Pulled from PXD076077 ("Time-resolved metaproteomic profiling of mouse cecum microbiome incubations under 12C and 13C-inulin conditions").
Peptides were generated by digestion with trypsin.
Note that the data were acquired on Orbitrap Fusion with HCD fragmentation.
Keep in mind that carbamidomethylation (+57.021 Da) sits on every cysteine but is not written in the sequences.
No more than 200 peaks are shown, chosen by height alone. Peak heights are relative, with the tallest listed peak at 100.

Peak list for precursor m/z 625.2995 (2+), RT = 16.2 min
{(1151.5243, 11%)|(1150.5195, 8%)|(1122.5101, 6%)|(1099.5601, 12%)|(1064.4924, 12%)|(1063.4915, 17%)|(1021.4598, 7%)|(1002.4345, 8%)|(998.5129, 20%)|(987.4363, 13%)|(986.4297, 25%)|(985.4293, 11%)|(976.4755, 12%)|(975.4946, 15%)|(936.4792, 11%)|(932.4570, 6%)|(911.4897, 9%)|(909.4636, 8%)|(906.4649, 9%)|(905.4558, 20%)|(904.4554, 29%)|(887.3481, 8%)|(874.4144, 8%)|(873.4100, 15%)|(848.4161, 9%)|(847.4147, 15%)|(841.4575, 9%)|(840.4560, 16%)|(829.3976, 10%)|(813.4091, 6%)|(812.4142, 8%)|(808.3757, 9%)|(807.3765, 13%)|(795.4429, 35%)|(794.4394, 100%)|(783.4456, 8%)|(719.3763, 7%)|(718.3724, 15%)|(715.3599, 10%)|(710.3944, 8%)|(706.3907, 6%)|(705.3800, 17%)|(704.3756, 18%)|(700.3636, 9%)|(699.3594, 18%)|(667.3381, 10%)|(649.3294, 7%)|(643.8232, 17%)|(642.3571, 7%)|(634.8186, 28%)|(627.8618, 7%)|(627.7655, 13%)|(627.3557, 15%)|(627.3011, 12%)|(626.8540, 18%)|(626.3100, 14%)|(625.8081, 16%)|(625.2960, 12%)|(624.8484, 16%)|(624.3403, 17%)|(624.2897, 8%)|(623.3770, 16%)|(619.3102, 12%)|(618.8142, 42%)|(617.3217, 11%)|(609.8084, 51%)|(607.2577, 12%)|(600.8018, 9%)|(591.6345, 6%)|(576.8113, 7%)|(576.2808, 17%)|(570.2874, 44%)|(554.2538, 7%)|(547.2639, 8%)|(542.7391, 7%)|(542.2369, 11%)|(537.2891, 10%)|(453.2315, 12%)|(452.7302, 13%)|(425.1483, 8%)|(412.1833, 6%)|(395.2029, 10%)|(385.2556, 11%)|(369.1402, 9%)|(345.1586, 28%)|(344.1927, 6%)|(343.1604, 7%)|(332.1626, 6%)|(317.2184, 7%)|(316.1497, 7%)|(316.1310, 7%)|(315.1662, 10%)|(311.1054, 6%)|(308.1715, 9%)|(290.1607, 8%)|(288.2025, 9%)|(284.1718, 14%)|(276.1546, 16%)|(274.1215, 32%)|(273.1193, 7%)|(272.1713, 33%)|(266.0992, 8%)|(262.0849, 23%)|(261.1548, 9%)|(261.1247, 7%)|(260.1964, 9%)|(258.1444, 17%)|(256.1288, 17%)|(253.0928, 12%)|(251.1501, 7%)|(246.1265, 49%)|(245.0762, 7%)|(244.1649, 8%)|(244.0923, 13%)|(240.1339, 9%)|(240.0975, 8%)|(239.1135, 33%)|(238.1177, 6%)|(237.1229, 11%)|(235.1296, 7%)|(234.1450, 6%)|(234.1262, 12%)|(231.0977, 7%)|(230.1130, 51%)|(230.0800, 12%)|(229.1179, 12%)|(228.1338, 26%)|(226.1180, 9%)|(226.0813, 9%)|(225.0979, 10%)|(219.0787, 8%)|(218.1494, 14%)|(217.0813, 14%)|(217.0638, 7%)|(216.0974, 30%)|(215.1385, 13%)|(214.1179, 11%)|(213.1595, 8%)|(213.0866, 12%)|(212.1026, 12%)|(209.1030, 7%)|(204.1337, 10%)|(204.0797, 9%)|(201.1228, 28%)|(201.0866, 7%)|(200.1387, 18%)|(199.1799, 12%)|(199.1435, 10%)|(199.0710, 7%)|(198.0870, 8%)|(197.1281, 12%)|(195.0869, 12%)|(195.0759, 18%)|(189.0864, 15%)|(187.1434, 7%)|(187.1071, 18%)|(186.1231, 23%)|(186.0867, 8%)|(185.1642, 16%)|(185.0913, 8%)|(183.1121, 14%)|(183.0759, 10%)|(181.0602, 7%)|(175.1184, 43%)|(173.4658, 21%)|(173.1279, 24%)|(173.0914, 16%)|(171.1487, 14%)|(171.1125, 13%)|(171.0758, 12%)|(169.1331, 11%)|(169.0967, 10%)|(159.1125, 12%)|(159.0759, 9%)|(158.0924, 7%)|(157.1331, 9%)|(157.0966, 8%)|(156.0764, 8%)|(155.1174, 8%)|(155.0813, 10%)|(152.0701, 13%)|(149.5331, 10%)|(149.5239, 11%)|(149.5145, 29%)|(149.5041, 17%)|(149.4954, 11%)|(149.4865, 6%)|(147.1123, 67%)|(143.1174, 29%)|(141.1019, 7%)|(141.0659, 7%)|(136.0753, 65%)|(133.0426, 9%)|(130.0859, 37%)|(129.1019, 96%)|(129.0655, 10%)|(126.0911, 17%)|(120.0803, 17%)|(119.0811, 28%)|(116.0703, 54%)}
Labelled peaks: 175.1184 [y1 +R], 288.2025 [y2 +L], 617.3217 [y5 +EEA], 718.3724 [y6 +T], 847.4147 [y7 +E], 1063.4915 [y9 +SE], 1150.5195 [y10 +S], 187.1071 [b2 +VS], 158.0924 [y1-NH3], 829.3976 [y7-H2O], 169.0967 [b2-H2O], 256.1288 [b3-H2O], 159.1125 [a2], 625.2960 [precursor++], 719.3763 [y6 isotope], 848.4161 [y7 isotope], 1064.4924 [y9 isotope], 1151.5243 [y10 isotope]
Sequence: VSSEETEEALR, 90%
Theoretical neutral mass: 1248.5834 Da
Mass error: +0.9 ppm
Explained intensity: 8%
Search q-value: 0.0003
Neutral mass: 1248.584 Da